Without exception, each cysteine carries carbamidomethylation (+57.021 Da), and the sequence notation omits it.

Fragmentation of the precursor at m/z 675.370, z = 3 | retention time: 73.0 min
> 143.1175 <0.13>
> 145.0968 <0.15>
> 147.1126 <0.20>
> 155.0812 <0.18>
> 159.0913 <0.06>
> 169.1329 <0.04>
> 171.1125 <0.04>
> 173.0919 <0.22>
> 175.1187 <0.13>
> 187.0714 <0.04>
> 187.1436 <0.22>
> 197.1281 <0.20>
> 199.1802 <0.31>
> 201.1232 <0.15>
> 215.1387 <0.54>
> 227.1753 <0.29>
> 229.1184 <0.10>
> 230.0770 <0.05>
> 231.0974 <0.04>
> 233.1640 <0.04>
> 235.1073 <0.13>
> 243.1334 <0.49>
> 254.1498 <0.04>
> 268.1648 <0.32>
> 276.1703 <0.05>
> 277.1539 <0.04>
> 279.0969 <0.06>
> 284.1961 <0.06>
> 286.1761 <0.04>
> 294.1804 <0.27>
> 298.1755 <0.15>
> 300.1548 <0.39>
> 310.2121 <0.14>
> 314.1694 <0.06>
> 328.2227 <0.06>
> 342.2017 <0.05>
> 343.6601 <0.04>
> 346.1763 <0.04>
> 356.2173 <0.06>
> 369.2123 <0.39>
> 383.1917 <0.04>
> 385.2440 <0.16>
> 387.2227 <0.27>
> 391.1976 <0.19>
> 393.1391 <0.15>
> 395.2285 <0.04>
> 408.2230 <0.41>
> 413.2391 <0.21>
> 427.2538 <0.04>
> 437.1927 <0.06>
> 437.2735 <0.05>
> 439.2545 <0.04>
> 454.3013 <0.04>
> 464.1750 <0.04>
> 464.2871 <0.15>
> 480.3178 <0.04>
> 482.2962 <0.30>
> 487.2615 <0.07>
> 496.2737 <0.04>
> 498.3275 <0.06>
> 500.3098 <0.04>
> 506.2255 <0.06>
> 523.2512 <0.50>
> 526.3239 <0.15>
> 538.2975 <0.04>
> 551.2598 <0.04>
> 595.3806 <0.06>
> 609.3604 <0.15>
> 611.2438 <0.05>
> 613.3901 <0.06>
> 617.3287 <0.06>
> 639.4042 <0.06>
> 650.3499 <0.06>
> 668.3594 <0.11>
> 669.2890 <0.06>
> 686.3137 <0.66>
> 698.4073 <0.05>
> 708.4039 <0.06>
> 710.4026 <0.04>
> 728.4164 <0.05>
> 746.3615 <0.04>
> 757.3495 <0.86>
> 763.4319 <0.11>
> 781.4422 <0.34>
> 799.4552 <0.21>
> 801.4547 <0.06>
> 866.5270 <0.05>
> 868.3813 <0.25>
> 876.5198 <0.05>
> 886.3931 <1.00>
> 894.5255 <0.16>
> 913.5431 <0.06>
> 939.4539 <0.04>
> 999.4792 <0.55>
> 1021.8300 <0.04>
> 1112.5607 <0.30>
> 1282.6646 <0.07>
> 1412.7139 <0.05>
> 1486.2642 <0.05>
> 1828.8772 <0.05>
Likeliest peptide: ATLTILEGILLEAYDNFK
Chance of being right: 99%
Chemical formula: C94H150N20O29
Theoretical neutral mass: 2023.0878 Da
Explained intensity: 79%
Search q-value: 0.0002
Source protein: Beta sliding clamp (Cthe_2372, A3DHZ5)
Protein positions: 25-42
Species: Acetivibrio thermocellus
Observed mass: 2023.088 Da
Residues the ladder does not order: A1-T2
Marked peaks:
y1: 147.1126
y2: 294.1804
y3: 408.2230
y4: 523.2512
y5: 686.3137
y5 2+: 343.6601
y6: 757.3495
y7: 886.3931
y8: 999.4792
y9: 1112.5607
y11: 1282.6646
b2: 173.0919
b3: 286.1761
b4: 387.2227
b5: 500.3098
b6: 613.3901
b8: 799.4552
y2-H2O: 276.1703
y2-NH3: 277.1539
y3-NH3: 391.1976
y4-NH3: 506.2255
y5-NH3: 669.2890
y7-H2O: 868.3813
b2-H2O: 155.0812
b3-H2O: 268.1648
b4-H2O: 369.2123
b5-H2O: 482.2962
b6-H2O: 595.3806
b8-H2O: 781.4422
b9-H2O: 894.5255
a2: 145.0968
GI-CO internal: 143.1175
GI internal: 171.1125
EG internal: 187.0714
TL-CO internal: 187.1436
TL-H2O internal: 197.1281
IL-CO internal: 199.1802
TL internal: 215.1387
IL internal: 227.1753
DN internal: 230.0770
AY internal: 235.1073
LE internal: 243.1334
YD internal: 279.0969
GIL internal: 284.1961
LEG internal: 300.1548
LTI-H2O internal: 310.2121
LEA internal: 314.1694
LTI internal: 328.2227
ILE internal: 356.2173
YDN internal: 393.1391
ILEG internal: 413.2391
LLEA internal: 427.2538
AYDN internal: 464.1750

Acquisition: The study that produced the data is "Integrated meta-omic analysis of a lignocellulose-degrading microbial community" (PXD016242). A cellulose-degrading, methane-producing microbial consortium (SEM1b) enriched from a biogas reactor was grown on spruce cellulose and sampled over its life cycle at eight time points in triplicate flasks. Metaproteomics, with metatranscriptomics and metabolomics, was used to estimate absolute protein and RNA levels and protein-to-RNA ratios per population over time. Sample conditions: organism: SEM1b microbial consortium (Ruminiclostridium thermocellum, Coprothermobacter proteolyticus, Methanothermobacter thermautotrophicus and others); material: cells from culture; medium: spruce cellulose medium; time: 18 h. The enzyme used for digestion was trypsin. Spectra were recorded on Q Exactive using HCD fragmentation.